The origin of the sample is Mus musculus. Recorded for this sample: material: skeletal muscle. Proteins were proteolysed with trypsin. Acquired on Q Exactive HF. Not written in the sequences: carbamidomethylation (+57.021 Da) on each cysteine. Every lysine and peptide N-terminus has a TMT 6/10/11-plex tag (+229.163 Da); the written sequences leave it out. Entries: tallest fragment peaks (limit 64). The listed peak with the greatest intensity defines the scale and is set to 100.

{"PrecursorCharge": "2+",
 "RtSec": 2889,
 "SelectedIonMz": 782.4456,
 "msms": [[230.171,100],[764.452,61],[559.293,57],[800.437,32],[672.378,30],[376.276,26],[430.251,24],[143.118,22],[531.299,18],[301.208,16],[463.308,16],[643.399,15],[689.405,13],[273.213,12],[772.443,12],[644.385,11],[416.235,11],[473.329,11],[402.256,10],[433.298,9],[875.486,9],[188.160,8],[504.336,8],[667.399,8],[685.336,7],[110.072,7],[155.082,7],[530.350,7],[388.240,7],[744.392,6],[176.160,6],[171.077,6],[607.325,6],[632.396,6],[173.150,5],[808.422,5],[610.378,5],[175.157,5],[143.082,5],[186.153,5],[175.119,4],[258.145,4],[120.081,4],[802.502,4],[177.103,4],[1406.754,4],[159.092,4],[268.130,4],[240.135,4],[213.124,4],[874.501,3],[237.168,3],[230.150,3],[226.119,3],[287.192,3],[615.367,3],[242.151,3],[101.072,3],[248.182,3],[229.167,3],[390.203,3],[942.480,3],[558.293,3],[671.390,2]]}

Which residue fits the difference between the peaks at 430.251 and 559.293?
gap=129.042; residue=glutamate (E); residue mass=129.043

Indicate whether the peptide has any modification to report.
No.

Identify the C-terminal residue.
Lysine, symbol K.

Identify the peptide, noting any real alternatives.
AEELQPGFSK
Match probability: 0.99
Alternative assignments: nothing close

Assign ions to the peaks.
Q immonium at 101.07; F immonium at 120.08; int. PG at 155.08; int. QP at 226.12; whole tag at 230.17; int. LQ at 242.15; a1+ at 273.21; b1+ at 301.21; y1+ at 376.28; a2+ at 402.26; b2+ at 430.25; y2+ at 463.31; a3+ at 531.30; b3+ at 559.29; y3+ at 610.38; a4+ at 644.39; y4+ at 667.40; b4+ at 672.38; y5+ at 764.45; a5+ at 772.44; b5+ at 800.44; y6-H2O+ at 874.50; y6-NH3+ at 875.49